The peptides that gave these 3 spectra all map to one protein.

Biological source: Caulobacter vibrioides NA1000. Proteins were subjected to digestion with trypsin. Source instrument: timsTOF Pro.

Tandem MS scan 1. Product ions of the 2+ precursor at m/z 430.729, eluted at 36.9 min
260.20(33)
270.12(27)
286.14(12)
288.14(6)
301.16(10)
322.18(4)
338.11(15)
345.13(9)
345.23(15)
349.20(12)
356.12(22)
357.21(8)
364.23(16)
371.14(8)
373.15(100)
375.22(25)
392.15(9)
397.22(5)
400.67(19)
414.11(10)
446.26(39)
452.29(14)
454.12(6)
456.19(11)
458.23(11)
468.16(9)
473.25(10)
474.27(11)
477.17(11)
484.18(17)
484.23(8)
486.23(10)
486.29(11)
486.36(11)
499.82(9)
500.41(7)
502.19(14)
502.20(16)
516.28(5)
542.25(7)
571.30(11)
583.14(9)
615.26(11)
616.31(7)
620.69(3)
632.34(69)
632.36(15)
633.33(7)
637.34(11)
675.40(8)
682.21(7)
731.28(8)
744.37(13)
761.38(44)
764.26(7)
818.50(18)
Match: VEWADIK (prob. 98%)
What each peak is:
260.20 → y2
375.22 → y3
446.26 → y4
632.34 → y5
761.38 → y6
486.23 → b4
357.21 → y3-H2O
744.37 → y6-NH3
373.15 → int WAD

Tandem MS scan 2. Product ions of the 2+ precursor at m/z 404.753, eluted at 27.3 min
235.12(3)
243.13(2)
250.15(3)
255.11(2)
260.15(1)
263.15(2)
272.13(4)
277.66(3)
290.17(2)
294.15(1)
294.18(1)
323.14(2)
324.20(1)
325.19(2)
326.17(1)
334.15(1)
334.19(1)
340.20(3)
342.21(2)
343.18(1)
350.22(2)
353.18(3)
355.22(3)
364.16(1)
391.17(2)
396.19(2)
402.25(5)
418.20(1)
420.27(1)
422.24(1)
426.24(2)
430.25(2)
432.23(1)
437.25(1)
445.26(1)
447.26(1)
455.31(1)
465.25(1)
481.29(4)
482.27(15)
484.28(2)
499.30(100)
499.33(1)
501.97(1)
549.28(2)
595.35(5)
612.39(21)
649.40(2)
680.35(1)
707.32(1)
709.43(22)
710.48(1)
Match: VPIPINR (prob. 98%)
What each peak is:
402.25 → y3
499.30 → y4
250.15 → y4²⁺
612.39 → y5
709.43 → y6
355.22 → y6²⁺
272.13 → y2-NH3
481.29 → y4-H2O
482.27 → y4-NH3
595.35 → y5-NH3
325.19 → int PIN

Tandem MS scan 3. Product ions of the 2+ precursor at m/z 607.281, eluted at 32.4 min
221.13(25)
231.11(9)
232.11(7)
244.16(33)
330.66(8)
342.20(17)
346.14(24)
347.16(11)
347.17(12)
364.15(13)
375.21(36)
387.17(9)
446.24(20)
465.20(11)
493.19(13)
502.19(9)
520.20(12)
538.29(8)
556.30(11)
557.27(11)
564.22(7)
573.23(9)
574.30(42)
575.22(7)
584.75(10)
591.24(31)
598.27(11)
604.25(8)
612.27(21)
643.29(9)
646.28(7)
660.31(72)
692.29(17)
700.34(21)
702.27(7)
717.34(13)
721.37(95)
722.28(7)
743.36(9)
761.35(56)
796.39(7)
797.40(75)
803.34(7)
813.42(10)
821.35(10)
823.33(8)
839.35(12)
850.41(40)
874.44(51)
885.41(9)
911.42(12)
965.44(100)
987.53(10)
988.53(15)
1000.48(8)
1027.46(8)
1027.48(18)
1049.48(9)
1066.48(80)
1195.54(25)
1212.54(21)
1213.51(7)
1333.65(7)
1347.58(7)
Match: FTDEFQAMPK (prob. 99%)
What each peak is:
244.16 → y2
375.21 → y3
446.24 → y4
574.30 → y5
721.37 → y6
850.41 → y7
965.44 → y8
1066.48 → y9
364.15 → b3
493.19 → b4
839.35 → b7
557.27 → y5-NH3
1049.48 → y9-NH3
231.11 → b2-H2O
346.14 → b3-H2O
821.35 → b7-H2O
221.13 → a2
598.27 → precursor-H2O²⁺
347.17 → int FQA
520.20 → int DEFQ

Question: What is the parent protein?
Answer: UDP-galactopyranose mutase (CCNA_00465, A0A0H3C4Q9).

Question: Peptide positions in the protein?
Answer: VPIPINR (98-104), FTDEFQAMPK (189-198), VEWADIK (220-226).

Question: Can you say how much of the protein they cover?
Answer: In residues: 24 of 370, or 6%.